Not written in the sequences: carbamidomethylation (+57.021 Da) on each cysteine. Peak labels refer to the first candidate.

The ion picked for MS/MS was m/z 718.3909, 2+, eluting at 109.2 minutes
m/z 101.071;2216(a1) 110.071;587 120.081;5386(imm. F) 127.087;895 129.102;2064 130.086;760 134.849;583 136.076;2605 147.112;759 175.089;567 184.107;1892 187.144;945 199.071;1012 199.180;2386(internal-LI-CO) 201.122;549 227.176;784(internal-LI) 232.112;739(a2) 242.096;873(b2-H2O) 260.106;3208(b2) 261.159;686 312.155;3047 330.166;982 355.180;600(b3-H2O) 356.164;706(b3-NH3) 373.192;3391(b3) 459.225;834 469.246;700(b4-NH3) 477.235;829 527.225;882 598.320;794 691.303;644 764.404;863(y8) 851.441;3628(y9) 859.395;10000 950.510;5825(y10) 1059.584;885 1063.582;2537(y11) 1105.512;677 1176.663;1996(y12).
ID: QMLIVSSGAVAFGR (90%)
From protein: Probable delta-1-pyrroline-5-carboxylate synthase (alh-13, P54889); Position in protein: 122-135; Taxon: Caenorhabditis elegans; Measured neutral mass: 1434.767 Da

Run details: The analysed material came from Caenorhabditis elegans. Sample details: material: whole animals, neuronal proteins labelled by TurboID; genotype: pan-neuronal pkc-1(A160E) gain of function; pan-neuronal TurboID; time: young adult; extract: streptavidin-enriched proteins, total peptides. Digestion protease: trypsin. Fragmentation was carried out by HCD, with Q Exactive HF as the instrument.